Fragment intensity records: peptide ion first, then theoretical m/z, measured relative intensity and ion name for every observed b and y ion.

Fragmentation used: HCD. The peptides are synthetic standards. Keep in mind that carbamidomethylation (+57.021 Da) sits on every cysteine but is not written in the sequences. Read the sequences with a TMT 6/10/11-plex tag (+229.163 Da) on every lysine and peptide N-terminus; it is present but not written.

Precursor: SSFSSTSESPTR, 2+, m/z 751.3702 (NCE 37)
[175.119,1.000] y1;
[317.202,0.260] b1;
[373.219,0.120] y3;
[404.234,0.130] b2;
[460.251,0.530] y4;
[551.303,0.130] b3;
[638.335,0.190] b4;
[676.326,0.090] y6;
[725.367,0.090] b5;
[826.414,0.150] b6;
[864.406,0.110] y8;
[913.446,0.120] b7;
[951.438,0.140] y9;
[1042.489,0.420] b8;
[1098.506,0.140] y10;
[1129.521,0.220] b9;
[1185.538,0.250] y11;
[1327.621,0.210] b11

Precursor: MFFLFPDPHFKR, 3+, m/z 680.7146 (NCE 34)
[175.119,0.010] y1;
[361.211,0.020] b1;
[457.282,1.000] y5(2+);
[508.279,0.020] b2;
[655.348,0.040] b3;
[768.432,0.050] b4;
[913.557,0.010] y5;
[915.500,0.040] b5;
[1127.580,0.110] b7

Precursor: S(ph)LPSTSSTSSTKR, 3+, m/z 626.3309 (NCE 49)
[175.119,1.000] y1;
[266.692,0.060] y2(2+);
[360.732,0.050] y4(2+);
[397.169,0.350] b1;
[404.248,0.030] y5(2+);
[510.253,0.120] b2;
[541.804,0.030] y8(2+);
[592.328,0.070] y9(2+);
[635.844,0.060] y10(2+);
[684.370,0.320] y11(2+);
[720.457,0.060] y4;
[807.489,0.050] y5;
[995.568,0.060] y7;
[1082.600,0.080] y8;
[1183.648,0.060] y9;
[1270.680,0.060] y10;
[1367.733,0.060] y11

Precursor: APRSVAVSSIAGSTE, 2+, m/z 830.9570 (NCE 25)
[148.060,0.050] y1;
[249.108,0.240] y2;
[301.207,0.290] b1;
[336.140,0.080] y3;
[393.162,0.060] y4;
[455.787,0.080] b7(2+);
[464.199,0.270] y5;
[542.819,0.080] b9(2+);
[577.283,0.070] y6;
[599.361,0.350] b10(2+);
[634.880,0.880] b11(2+);
[663.391,0.580] b12(2+);
[680.857,0.050] y14(2+);
[706.907,0.970] b13(2+);
[751.347,0.080] y8;
[757.430,1.000] b14(2+);
[811.499,0.060] b6;
[910.567,0.150] b7;
[997.599,0.040] b8;
[1084.631,0.050] b9;
[1197.715,0.170] b10;
[1325.774,0.050] b12;
[1412.806,0.060] b13

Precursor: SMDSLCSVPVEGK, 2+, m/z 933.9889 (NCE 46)
[317.202,0.360] b1;
[376.276,0.140] y1;
[433.297,0.320] y2;
[448.243,0.160] b2;
[562.340,0.140] y3;
[563.270,1.000] b3;
[650.302,0.530] b4;
[661.408,0.050] y4;
[758.461,0.240] y5;
[763.386,0.230] b5;
[857.529,0.010] y6;
[923.416,0.210] b6;
[1010.448,0.100] b7;
[1109.517,0.010] b8

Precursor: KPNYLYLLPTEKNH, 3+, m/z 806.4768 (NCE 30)
[156.077,0.030] y1;
[270.120,0.010] y2;
[294.218,0.020] b1(2+);
[378.714,0.010] y4(2+);
[399.766,0.020] b3(2+);
[429.238,0.020] y5(2+);
[477.764,0.310] y6(2+);
[481.297,0.090] b4(2+);
[534.306,0.080] y7(2+);
[537.839,0.340] b5(2+);
[587.428,0.080] b1;
[590.848,0.020] y8(2+);
[619.371,0.730] b6(2+);
[627.378,0.040] y3;
[672.380,0.010] y9(2+);
[675.913,1.000] b7(2+);
[732.455,0.650] b8(2+);
[756.420,0.030] y4;
[857.468,0.030] y5;
[916.001,0.010] y13(2+);
[954.521,0.720] y6;
[961.587,0.020] b4;
[1067.605,0.100] y7;
[1074.671,0.040] b5;
[1131.677,0.080] b13(2+);
[1180.689,0.050] y8;
[1237.734,0.040] b6;
[1343.752,0.040] y9;
[1350.819,0.060] b7;
[1456.836,0.010] y10;
[1463.903,0.070] b8

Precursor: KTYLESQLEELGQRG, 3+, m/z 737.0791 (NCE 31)
[547.337,1.000] b5(2+);
[654.882,1.000] b7(2+);
[775.945,0.500] b9(2+);
[840.466,0.500] b10(2+)

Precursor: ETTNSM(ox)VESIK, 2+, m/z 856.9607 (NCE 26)
[359.213,0.520] b1;
[376.276,1.000] y1;
[460.260,0.250] b2;
[489.360,0.200] y2;
[561.308,0.210] b3;
[576.392,0.600] y3;
[675.351,0.230] b4;
[677.858,0.040] y10(2+);
[705.434,0.310] y4;
[762.383,0.190] b5;
[804.503,0.240] y5;
[909.419,0.140] b6;
[951.538,0.110] y6;
[1008.487,0.150] b7;
[1038.570,0.130] y7;
[1137.530,0.310] b8;
[1152.613,0.120] y8;
[1224.562,0.110] b9;
[1253.661,0.120] y9;
[1337.646,0.320] b10;
[1354.708,0.220] y10

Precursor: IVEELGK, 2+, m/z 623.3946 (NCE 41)
[343.254,1.000] b1;
[376.276,0.290] y1;
[433.297,0.620] y2;
[442.323,0.420] b2;
[546.381,0.410] y3;
[571.365,0.470] b3;
[675.424,0.270] y4;
[700.408,0.610] b4;
[804.466,0.320] y5;
[813.492,0.190] b5;
[870.513,0.080] b6;
[903.535,0.420] y6

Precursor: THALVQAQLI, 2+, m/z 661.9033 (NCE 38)
[132.102,0.080] y1;
[245.186,0.120] y2;
[331.218,0.060] b1;
[376.237,0.510] b5(2+);
[440.266,1.000] b6(2+);
[468.277,0.230] b2;
[475.785,0.450] b7(2+);
[539.314,0.630] b3;
[539.814,0.080] b8(2+);
[596.356,0.030] b9(2+);
[652.398,0.670] b4;
[751.466,0.580] b5;
[879.525,0.190] b6;
[950.562,0.140] b7;
[1078.621,0.040] b8